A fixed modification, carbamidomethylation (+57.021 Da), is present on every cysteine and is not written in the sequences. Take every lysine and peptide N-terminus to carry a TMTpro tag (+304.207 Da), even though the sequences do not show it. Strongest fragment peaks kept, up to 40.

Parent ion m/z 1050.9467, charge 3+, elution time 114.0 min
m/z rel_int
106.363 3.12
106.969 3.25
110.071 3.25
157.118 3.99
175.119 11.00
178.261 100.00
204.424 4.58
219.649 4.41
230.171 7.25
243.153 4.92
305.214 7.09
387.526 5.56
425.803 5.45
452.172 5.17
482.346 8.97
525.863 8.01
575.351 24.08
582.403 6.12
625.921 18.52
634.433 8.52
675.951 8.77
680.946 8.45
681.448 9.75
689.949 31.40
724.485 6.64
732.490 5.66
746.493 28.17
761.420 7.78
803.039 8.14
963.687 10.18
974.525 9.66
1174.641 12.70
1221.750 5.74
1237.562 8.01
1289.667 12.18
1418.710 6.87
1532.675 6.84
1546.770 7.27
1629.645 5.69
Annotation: y_1 +R at 175.119, y_5 at 575.351, y_7 +AD at 761.420, y_9 +NV at 974.525, y_11 +SL at 1174.641, y_12 +D at 1289.667, y_13 +E at 1418.710, y_14 +Q at 1546.770, b_2++ +KI at 425.803, b_3 +I at 963.687, b_3++ at 482.346, b_4++ +S at 525.863, b_5++ +L at 582.403, b_6++ +S at 625.921, b_7++ +Q at 689.949, b_8++ +L at 746.493, b_9++ +L at 803.039, b_7-H2O++ at 680.946, whole tag at 305.214, b_7-H2O++ M+1 at 681.448
Potential peptides: {"KIISLSQLLQEDSLNVADLSSLR": 0.99}
Formula: C126[13C]14H242N32[15N]4O44
Theoretical neutral mass: 3149.8157 Da
Precursor error: +0.8 ppm
Bond coverage: 15 of 22
Protein match: Proteasome activator complex subunit 2 (Psme2, P97372)
Protein positions: 39-61
Residues whose order the peaks leave open: K1-I2, S13-L14, N15-V16, A17-D18, L19-L22

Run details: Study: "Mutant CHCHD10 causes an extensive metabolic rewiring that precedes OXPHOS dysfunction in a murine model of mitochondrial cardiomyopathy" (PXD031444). The origin of the sample is Mus musculus. The sample: material: heart. Cleaved with trypsin. The spectra come from Orbitrap Fusion Lumos, and fragmentation was by HCD.